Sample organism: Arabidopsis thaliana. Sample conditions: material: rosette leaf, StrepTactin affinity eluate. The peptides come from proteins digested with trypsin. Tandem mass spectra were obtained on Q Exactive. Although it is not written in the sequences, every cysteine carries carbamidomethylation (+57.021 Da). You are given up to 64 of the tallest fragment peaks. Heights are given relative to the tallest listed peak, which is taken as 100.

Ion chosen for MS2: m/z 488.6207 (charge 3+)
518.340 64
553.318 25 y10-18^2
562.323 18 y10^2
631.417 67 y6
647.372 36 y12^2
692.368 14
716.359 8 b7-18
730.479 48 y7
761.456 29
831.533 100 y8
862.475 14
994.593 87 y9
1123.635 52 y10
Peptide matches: {"GLGLEYTVISVGKK": 0.90}
PTMs: none
Calculated mass: 1462.8395 Da
Backbone bonds with an ion: 6 of 13
Order not fixed by the main ion series: G1-L2, G3-L4, I9-K14